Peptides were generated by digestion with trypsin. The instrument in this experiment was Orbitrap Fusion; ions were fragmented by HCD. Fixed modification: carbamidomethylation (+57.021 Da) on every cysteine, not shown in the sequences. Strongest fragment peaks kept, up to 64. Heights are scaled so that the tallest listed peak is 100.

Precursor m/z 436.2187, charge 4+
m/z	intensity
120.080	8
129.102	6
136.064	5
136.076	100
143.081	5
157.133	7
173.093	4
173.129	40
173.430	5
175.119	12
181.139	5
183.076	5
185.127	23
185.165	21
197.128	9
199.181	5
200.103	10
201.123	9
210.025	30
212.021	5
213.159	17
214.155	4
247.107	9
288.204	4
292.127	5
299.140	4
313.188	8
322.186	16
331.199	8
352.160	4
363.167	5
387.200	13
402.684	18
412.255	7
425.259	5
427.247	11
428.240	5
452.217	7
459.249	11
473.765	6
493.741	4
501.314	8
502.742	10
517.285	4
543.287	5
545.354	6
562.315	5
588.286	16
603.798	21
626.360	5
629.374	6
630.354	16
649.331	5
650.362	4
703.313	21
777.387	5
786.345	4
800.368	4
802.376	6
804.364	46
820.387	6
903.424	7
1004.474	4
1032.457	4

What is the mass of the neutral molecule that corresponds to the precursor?
1740.846 Da, i.e. (m/z − 1.00728) × 4.

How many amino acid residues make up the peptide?
Residues: 14.

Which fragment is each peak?
136.076 = immonium Y, 173.129 = internal TV-CO, 185.127 = y1, 185.165 = a2, 200.103 = internal AQ, 201.123 = internal TV, 213.159 = b2, 292.127 = internal QY, 313.188 = internal LAQ, 322.186 = y2, 352.160 = y5²⁺, 363.167 = internal AQY, 402.684 = y6²⁺, 412.255 = b4, 452.217 = y7²⁺, 459.249 = y3, 493.741 = y8-H2O²⁺, 502.742 = y8²⁺, 588.286 = y4, 703.313 = y5, 786.345 = y6-H2O, 804.364 = y6, 903.424 = y7, 1004.474 = y8

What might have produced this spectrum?
VLAQYYTVTDEHHR[Label:13C(6)15N(4)] 99%

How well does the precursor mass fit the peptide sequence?
We calculate m/z 436.2188, so the error is -0.1 ppm.

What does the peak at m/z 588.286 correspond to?
m/z 588.286 = y4; the last 4 residues (EHHR), charge 1+.